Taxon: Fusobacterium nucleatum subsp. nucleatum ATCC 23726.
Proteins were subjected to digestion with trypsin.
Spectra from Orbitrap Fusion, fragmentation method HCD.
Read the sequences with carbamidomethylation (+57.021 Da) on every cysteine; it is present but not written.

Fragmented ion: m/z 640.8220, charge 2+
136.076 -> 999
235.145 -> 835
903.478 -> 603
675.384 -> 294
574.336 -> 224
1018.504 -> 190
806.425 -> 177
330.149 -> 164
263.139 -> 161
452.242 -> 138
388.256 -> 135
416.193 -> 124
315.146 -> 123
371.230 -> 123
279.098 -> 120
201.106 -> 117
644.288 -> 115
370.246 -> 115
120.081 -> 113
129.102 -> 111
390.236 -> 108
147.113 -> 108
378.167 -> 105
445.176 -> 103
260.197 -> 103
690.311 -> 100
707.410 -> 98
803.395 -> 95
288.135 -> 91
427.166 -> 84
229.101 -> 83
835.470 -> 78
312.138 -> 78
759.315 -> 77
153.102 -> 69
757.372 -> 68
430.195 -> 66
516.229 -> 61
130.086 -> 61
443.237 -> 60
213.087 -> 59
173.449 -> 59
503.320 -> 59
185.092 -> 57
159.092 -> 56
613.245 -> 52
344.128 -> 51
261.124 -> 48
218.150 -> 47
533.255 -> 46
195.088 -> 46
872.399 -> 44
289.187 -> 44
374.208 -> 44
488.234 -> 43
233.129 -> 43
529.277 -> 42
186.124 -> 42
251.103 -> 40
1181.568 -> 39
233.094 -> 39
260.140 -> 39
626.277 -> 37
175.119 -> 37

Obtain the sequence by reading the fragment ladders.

The precursor's neutral mass is 1279.629 Da, given m/z 640.8220 and charge 2+.

We read the y series from the C-terminus, starting from water plus a proton (19.018):
y1 147.113: +128.095 = K
y2 260.197: +113.084 = L/I
y3 388.256: +128.059 = Q
y4 574.336: +186.080 = W
y5 675.384: +101.048 = T
y6 806.425: +131.041 = M
y7 903.478: +97.053 = P
y8 1018.504: +115.026 = D
y9 1181.568: +163.064 = Y
Remainder from the last y ion to MH+: 99.07 = V

The b-ion series, read from the N-terminus, with a start of 1.007 (one proton):
b2 263.139: +262.132 = a gap that fits V + Y (order open)
b3 378.167: +115.028 = D

The matched peptide reads VYDPMTWQLK and has a calculated mass of 1279.627 Da. The ladders do not distinguish L from I.

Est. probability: 0.99
Fragment ions:
y1-H2O: 129.102
y1-NH3: 130.086
imm Y: 136.076
y1: 147.113
imm W: 159.092
DP-CO internal: 185.092
PM-CO internal: 201.106
DP internal: 213.087
PM internal: 229.101
MT internal: 233.094
a2: 235.145
YD-CO internal: 251.103
TW-CO internal: 260.140
y2: 260.197
b2: 263.139
YD internal: 279.098
TW internal: 288.135
PMT-H2O internal: 312.138
WQ internal: 315.146
PMT internal: 330.149
DPM internal: 344.128
y3-H2O: 370.246
y3-NH3: 371.230
b3: 378.167
y3: 388.256
TWQ internal: 416.193
y7-H2O^2+: 443.237
DPMT internal: 445.176
y7^2+: 452.242
PMTW internal: 516.229
TWQL internal: 529.277
y4: 574.336
PMTWQ internal: 644.288
y5: 675.384
PMTWQL internal: 757.372
y6: 806.425
y7: 903.478
y8: 1018.504
y9: 1181.568